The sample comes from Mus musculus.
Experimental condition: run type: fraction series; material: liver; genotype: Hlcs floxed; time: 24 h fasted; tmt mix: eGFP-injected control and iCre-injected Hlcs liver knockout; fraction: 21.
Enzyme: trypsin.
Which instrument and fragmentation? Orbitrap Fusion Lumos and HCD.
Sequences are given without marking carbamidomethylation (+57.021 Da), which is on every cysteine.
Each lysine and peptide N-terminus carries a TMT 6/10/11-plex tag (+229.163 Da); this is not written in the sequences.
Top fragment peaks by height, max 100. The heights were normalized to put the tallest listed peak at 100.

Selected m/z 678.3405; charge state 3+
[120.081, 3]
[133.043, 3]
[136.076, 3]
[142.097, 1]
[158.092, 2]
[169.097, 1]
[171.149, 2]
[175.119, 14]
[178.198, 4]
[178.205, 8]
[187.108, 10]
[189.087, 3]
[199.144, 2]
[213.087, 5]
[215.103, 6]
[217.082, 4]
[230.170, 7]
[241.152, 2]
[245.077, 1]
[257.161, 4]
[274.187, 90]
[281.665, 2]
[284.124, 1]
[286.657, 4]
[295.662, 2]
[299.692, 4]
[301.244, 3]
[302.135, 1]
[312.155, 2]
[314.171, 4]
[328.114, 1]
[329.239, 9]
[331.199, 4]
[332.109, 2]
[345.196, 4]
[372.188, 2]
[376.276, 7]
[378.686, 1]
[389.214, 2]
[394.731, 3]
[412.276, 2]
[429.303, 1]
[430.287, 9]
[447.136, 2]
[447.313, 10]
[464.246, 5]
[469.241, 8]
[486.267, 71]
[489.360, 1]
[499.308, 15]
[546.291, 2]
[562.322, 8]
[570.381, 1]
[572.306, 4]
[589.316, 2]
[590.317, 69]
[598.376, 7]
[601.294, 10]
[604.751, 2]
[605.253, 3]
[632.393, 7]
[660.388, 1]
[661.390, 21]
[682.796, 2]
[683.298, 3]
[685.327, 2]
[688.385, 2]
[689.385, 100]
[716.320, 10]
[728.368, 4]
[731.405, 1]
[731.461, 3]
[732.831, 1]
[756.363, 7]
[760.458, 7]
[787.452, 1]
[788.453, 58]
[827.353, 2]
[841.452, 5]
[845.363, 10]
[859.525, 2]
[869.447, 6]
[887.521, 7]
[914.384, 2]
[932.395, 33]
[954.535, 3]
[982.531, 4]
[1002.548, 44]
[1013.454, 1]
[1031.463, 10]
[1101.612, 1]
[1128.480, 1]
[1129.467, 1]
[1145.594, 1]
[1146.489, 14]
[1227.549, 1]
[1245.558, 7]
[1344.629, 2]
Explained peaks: 175.119 (y1 +R) | 274.187 (y2 +V) | 389.214 (y3 +D) | 486.267 (y4 +P) | 601.294 (y5 +D) | 716.320 (y6 +D) | 845.363 (y7 +E) | 932.395 (y8 +S) | 1031.463 (y9 +V) | 1146.489 (y10 +D) | 1245.558 (y11 +V) | 1344.629 (y12 +V) | 329.239 (b1 +V) | 430.287 (b2 +T) | 590.317 (b3 +C) | 689.385 (b4 +V) | 788.453 (b5 +V) | 887.521 (b6 +V) | 1002.548 (b7 +D) | 1101.612 (b8 +V) | 158.092 (y1-NH3) | 257.161 (y2-NH3) | 372.188 (y3-NH3) | 469.241 (y4-NH3) | 827.353 (y7-H2O) | 914.384 (y8-H2O) | 1013.454 (y9-H2O) | 1128.480 (y10-H2O) | 1129.467 (y10-NH3) | 1227.549 (y11-H2O) | 412.276 (b2-H2O) | 572.306 (b3-H2O) | 301.244 (a1) | 562.322 (a3) | 661.390 (a4) | 760.458 (a5) | 859.525 (a6) | 169.097 (int VS-H2O) | 171.149 (int VV-CO) | 187.108 (int VS) | 189.087 (int SE-CO) | 199.144 (int VV) | 213.087 (int DP) | 215.103 (int VD) | 217.082 (int SE) | 245.077 (int ED) | 284.124 (int DVS-H2O) | 302.135 (int DVS) | 312.155 (int PDV) | 314.171 (int VVD) | 328.114 (int DDP) | 332.109 (int SED) | 447.136 (int SEDD) | 133.043 (imm C(cam)) | 230.170 (tag ion)
Plausible peptides: {"VTCVVVDVSEDDPDVR": 0.99}
Modifications: only the fixed ones; Chemical formula: C82[13C]4H142N21[15N]O32S; Explained intensity: 82%; Bond coverage: 15 of 15; Observed mass: 2032.000 Da; Order not fixed by the main ion series: none